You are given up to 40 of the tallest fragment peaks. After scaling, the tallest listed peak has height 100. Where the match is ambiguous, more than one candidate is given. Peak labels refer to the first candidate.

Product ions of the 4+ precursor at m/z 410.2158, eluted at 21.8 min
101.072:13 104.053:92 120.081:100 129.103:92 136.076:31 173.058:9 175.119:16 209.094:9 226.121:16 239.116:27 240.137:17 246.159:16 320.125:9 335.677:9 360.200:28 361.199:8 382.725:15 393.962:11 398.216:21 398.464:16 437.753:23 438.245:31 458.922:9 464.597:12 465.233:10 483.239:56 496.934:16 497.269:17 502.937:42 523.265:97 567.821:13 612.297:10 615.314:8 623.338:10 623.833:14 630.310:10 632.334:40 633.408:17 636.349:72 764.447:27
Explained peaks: y4+ = 523.265, imm(M) = 104.053, y5+ = 636.349, y12+++ = 502.937, y10++ = 632.334, y7-NH3++ = 438.245, imm(Y) = 136.076, y3+ = 360.200, y6+ = 764.447, y1+ = 175.119, y2+ = 246.159, y6++ = 382.725, y10-NH3++ = 623.833, y9++ = 567.821, imm(Q) = 101.072, y11+++ = 464.597, y10-H2O++ = 623.338
Top hit: MDKEELQKLYNAR
Certainty: 0.99
Next best: none
Monoisotopic mass: 1636.8243 Da; Explained intensity: 52%; Backbone bonds with an ion: 10 of 12; Protein: 2Fe-2S iron-sulfur cluster binding domain-containing protein (SAMN02745219_03088, A0A1M6L940); Location: 211-223; Observed mass: 1636.834 Da

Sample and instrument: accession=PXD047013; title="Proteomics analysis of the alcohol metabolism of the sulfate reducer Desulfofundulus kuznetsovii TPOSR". The sample originates from Desulfofundulus sp. TPOSR. The sample: strain: TPOSR (DSM 110707); genome: GCF_011393055.1; material: cells; treatment: methanol (20 mM) as electron donor; time: mid-exponential phase. The digestion used trypsin. MS instrument: Orbitrap Exploris 480 | fragmentation: HCD.